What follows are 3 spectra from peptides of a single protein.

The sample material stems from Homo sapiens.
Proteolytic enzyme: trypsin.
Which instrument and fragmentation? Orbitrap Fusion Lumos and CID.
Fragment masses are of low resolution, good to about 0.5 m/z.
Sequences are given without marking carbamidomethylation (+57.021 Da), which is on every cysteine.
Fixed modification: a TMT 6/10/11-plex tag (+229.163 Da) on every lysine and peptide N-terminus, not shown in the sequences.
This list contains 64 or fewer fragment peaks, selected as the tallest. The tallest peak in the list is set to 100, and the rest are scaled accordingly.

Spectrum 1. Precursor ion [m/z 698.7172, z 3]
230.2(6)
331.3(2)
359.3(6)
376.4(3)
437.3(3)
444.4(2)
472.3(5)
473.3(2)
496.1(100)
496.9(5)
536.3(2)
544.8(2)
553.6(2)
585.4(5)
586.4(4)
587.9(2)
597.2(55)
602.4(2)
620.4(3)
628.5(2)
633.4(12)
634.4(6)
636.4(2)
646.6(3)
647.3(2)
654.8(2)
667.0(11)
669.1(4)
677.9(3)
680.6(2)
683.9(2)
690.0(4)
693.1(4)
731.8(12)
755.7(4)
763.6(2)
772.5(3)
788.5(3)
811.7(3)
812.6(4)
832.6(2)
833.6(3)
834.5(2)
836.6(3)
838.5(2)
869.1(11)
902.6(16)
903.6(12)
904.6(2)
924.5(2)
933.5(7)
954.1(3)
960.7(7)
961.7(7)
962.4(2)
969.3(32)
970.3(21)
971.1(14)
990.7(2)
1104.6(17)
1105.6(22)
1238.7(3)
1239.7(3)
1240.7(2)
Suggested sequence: ELLDSDSDKPCK (0.99)
Labelled peaks:
230.2(6) [n/a]
331.3(2) [a1]
359.3(6) [n/a]
376.4(3) [y1]
437.3(3) [n/a]
444.4(2) [a2]
472.3(5) [b2]
473.3(2) [b2 iso1]
496.1(100) [y4^2+]
496.9(5) [n/a]
536.3(2) [y2]
544.8(2) [n/a]
553.6(2) [n/a]
585.4(5) [b3]
586.4(4) [n/a]
587.9(2) [n/a]
597.2(55) [y6^2+]
602.4(2) [n/a]
620.4(3) [n/a]
628.5(2) [n/a]
633.4(12) [y3]
634.4(6) [y3 iso1]
636.4(2) [n/a]
646.6(3) [n/a]
647.3(2) [n/a]
654.8(2) [n/a]
667.0(11) [n/a]
669.1(4) [n/a]
677.9(3) [n/a]
680.6(2) [n/a]
683.9(2) [n/a]
690.0(4) [n/a]
693.1(4) [n/a]
731.8(12) [b9^2+]
755.7(4) [n/a]
763.6(2) [n/a]
772.5(3) [n/a]
788.5(3) [n/a]
811.7(3) [n/a]
812.6(4) [n/a]
832.6(2) [n/a]
833.6(3) [n/a]
834.5(2) [n/a]
836.6(3) [n/a]
838.5(2) [n/a]
869.1(11) [n/a]
902.6(16) [b6]
903.6(12) [n/a]
904.6(2) [n/a]
924.5(2) [n/a]
933.5(7) [n/a]
954.1(3) [n/a]
960.7(7) [n/a]
961.7(7) [n/a]
962.4(2) [n/a]
969.3(32) [n/a]
970.3(21) [n/a]
971.1(14) [n/a]
990.7(2) [y4]
1104.6(17) [b8]
1105.6(22) [y5]
1238.7(3) [n/a]
1239.7(3) [n/a]
1240.7(2) [n/a]

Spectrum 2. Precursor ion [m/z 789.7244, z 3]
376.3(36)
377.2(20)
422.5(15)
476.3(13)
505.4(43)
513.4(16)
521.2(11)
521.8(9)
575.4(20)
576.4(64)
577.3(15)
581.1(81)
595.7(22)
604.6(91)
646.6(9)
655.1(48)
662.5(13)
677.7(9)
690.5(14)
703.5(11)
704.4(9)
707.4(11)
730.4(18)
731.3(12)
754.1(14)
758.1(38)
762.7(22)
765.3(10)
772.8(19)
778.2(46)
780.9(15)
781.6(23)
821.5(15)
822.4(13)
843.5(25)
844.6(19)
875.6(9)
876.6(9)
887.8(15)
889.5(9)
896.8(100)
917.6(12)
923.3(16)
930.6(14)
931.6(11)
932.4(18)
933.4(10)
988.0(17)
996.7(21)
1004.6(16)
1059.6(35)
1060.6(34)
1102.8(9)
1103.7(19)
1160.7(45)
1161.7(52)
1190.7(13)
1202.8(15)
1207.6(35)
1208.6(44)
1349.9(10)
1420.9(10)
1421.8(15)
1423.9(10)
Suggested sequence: SPVGCLSETPDSSNMAEK (0.99)
Labelled peaks:
376.3(36) [y1]
377.2(20) [n/a]
422.5(15) [n/a]
476.3(13) [n/a]
505.4(43) [y2]
513.4(16) [b3]
521.2(11) [n/a]
521.8(9) [n/a]
575.4(20) [n/a]
576.4(64) [y3]
577.3(15) [y3 iso1]
581.1(81) [b9^2+]
595.7(22) [n/a]
604.6(91) [y9^2+]
646.6(9) [n/a]
655.1(48) [y10^2+]
662.5(13) [n/a]
677.7(9) [n/a]
690.5(14) [n/a]
703.5(11) [n/a]
704.4(9) [n/a]
707.4(11) [y4]
730.4(18) [b5 or b12^2+]
731.3(12) [n/a]
754.1(14) [n/a]
758.1(38) [n/a]
762.7(22) [n/a]
765.3(10) [n/a]
772.8(19) [n/a]
778.2(46) [n/a]
780.9(15) [n/a]
781.6(23) [n/a]
821.5(15) [y5]
822.4(13) [n/a]
843.5(25) [b6]
844.6(19) [n/a]
875.6(9) [n/a]
876.6(9) [n/a]
887.8(15) [n/a]
889.5(9) [n/a]
896.8(100) [b15^2+]
917.6(12) [n/a]
923.3(16) [n/a]
930.6(14) [b7]
931.6(11) [n/a]
932.4(18) [n/a]
933.4(10) [n/a]
988.0(17) [n/a]
996.7(21) [b17^2+]
1004.6(16) [n/a]
1059.6(35) [b8]
1060.6(34) [n/a]
1102.8(9) [n/a]
1103.7(19) [n/a]
1160.7(45) [b9]
1161.7(52) [n/a]
1190.7(13) [n/a]
1202.8(15) [n/a]
1207.6(35) [y9]
1208.6(44) [n/a]
1349.9(10) [n/a]
1420.9(10) [n/a]
1421.8(15) [n/a]
1423.9(10) [n/a]

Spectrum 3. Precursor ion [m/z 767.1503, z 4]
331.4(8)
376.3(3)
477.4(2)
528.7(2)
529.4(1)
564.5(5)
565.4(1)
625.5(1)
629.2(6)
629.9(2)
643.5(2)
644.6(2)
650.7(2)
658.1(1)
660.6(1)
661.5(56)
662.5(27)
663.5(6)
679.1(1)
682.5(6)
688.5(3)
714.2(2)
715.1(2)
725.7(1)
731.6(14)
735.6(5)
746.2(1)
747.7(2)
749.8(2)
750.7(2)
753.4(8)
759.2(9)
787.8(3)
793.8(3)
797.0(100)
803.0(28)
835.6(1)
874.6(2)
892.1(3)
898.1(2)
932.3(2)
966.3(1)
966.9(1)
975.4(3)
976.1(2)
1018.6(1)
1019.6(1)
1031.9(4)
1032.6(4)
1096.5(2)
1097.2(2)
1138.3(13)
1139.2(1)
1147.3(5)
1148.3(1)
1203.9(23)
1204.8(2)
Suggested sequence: SHLLSSSDAEGNYRDSLETLPSTK (0.99)
Labelled peaks:
331.4(8) [y4^2+]
376.3(3) [y1]
477.4(2) [n/a]
528.7(2) [n/a]
529.4(1) [n/a]
564.5(5) [n/a]
565.4(1) [n/a]
625.5(1) [n/a]
629.2(6) [b10^2+]
629.9(2) [n/a]
643.5(2) [n/a]
644.6(2) [n/a]
650.7(2) [n/a]
658.1(1) [n/a]
660.6(1) [n/a]
661.5(56) [y4]
662.5(27) [n/a]
663.5(6) [n/a]
679.1(1) [n/a]
682.5(6) [n/a]
688.5(3) [n/a]
714.2(2) [n/a]
715.1(2) [n/a]
725.7(1) [n/a]
731.6(14) [n/a]
735.6(5) [n/a]
746.2(1) [n/a]
747.7(2) [n/a]
749.8(2) [n/a]
750.7(2) [n/a]
753.4(8) [n/a]
759.2(9) [b19-H2O^3+ or b19-NH3^3+]
787.8(3) [n/a]
793.8(3) [n/a]
797.0(100) [n/a]
803.0(28) [n/a]
835.6(1) [n/a]
874.6(2) [n/a]
892.1(3) [n/a]
898.1(2) [n/a]
932.3(2) [n/a]
966.3(1) [n/a]
966.9(1) [n/a]
975.4(3) [n/a]
976.1(2) [n/a]
1018.6(1) [n/a]
1019.6(1) [n/a]
1031.9(4) [n/a]
1032.6(4) [n/a]
1096.5(2) [n/a]
1097.2(2) [n/a]
1138.3(13) [n/a]
1139.2(1) [n/a]
1147.3(5) [n/a]
1148.3(1) [n/a]
1203.9(23) [n/a]
1204.8(2) [n/a]

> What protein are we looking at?
Nucleosome-remodeling factor subunit BPTF (BPTF, Q12830).